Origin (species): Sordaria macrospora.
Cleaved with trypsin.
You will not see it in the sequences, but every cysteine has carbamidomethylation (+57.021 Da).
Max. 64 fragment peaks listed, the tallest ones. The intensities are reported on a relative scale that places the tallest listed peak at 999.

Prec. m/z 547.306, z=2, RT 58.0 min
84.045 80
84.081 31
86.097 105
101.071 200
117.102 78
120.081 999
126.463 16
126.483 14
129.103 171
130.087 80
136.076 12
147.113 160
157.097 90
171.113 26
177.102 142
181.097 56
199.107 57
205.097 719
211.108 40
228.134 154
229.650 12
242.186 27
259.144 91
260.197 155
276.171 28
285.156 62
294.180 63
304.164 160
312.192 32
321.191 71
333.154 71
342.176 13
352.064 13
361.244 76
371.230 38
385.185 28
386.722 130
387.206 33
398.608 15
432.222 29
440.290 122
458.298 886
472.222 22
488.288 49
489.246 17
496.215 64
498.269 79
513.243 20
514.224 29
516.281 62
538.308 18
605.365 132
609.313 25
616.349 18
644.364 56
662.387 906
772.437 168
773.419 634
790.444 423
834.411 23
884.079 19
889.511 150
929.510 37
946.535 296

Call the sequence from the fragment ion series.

The precursor appears at m/z 547.306 with charge 2+; its neutral mass is 1092.597 Da.

y ions read from the C-terminal end; the starting point is water plus a proton (19.018):
y1 147.113: +128.095 = K
y2 260.197: +113.084 = L/I
y3 361.244: +101.047 = T
y4 458.298: +97.054 = P
y5 605.365: +147.067 = F
y6 662.387: +57.022 = G
MH+ exceeds the last y ion by 431.22, corresponding to an unassigned stretch

b ladder as read from the N-terminus, with a proton (1.007) as the base:
b? 432.222: +431.215 = an unassigned stretch
b? 489.246: +57.024 = G
b? 834.411: +345.165 = an unassigned stretch
Mass difference, last b ion to MH+ minus H2O: 241.18 = maybe K + L/I; order not shown

What the steps support is <431.215>GFPTLK; they leave the rest open. Any L could be I.

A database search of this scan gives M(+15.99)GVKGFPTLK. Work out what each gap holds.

431.215 Da is M(+15.99)GVK, whose residues add up to 431.220.
Peptide mass: 1092.600 Da (calculated).

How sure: very high, 99%
Identified fragments:
147.113: y1
260.197: y2
361.244: y3
458.298: y4
605.365: y5
662.387: y6
432.222: b4
489.246: b5
834.411: b8
129.103: y1-H2O
130.087: y1-NH3
242.186: y2-H2O
440.290: y4-H2O
294.180: y5-H2O 2+
472.222: b5-NH3
538.308: parent-H2O 2+
157.097: internal GV
171.113: internal PT-CO
177.102: internal GF-CO
181.097: internal PT-H2O
199.107: internal PT
205.097: internal GF
312.192: internal PTL
84.081: imm K-NH3
86.097: imm L/I
120.081: imm F